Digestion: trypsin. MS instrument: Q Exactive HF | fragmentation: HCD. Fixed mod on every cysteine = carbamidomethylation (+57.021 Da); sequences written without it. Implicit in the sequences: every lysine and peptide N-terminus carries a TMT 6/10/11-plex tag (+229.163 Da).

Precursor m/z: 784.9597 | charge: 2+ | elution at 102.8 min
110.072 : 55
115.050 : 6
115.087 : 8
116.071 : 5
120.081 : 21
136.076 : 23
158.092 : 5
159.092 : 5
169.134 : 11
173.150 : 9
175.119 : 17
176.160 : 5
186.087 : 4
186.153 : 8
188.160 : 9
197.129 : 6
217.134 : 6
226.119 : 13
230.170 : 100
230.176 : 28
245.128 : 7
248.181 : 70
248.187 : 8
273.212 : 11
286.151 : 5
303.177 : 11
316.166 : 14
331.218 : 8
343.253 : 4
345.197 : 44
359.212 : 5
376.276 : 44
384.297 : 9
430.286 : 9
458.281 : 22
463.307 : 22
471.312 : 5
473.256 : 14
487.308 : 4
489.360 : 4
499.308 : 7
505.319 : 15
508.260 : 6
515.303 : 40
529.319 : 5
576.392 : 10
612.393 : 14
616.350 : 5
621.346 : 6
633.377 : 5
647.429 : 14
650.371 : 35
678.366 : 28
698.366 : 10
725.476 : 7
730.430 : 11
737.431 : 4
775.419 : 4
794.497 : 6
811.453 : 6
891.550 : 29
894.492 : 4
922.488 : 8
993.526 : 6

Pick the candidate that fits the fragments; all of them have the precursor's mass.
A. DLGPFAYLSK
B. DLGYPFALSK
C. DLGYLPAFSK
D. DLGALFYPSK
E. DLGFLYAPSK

Select B (DLGYPFALSK). Matched b and y ions: 7 for A, 13 for B, 7 for C, 5 for D and 5 for E.

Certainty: 99%
Peak identities: [(120.08, "imm(F)"), (136.08, "imm(Y)"), (230.17, "intact tag"), (316.17, "int. PFA"), (345.20, "b1"), (376.28, "y1"), (430.29, "a2"), (458.28, "b2"), (463.31, "y2"), (487.31, "a3"), (515.30, "b3"), (576.39, "y3"), (647.43, "y4"), (650.37, "a4"), (678.37, "b4"), (775.42, "b5"), (794.50, "y5"), (891.55, "y6"), (894.49, "a6"), (922.49, "b6"), (993.53, "b7")]